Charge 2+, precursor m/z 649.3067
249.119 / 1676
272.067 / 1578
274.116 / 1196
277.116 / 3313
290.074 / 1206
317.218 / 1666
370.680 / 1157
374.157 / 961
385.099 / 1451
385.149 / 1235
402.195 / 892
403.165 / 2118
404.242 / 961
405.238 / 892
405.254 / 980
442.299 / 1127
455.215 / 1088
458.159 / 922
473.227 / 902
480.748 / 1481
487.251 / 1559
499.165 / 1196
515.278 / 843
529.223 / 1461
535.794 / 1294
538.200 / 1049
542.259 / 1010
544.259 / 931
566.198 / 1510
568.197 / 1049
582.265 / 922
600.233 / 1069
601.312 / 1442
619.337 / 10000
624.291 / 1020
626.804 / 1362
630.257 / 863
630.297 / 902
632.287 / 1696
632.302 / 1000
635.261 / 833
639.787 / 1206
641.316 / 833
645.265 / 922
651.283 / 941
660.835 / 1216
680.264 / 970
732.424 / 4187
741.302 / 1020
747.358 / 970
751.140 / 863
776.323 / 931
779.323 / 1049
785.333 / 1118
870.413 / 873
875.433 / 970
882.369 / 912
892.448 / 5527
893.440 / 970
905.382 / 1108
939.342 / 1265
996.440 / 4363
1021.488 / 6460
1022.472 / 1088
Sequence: FEEC[+57.0215]ISQSAVK - almost certain
Chemical formula: C55H88N14O20S; Mass error: -2.4 ppm; Share of listed intensity explained: 41%; Bonds covered: 6 of 10; Measured neutral mass: 1296.599 Da
Fragment assignments: a2 = 249.119, b2 = 277.116, y3 = 317.218, internal EC[+57.0215]I-H2O = 385.149, internal EC[+57.0215]I = 403.165, y4 = 404.242, y5-NH3 = 515.278, b4 = 566.198, y6 = 619.337, y7 = 732.424, y8-NH3 = 875.433, y8 = 892.448, y9 = 1021.488

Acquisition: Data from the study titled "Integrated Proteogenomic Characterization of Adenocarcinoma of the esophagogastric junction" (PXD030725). The origin of the sample is Homo sapiens. Proteins were subjected to digestion with trypsin. What were the spectra measured on? autoflex.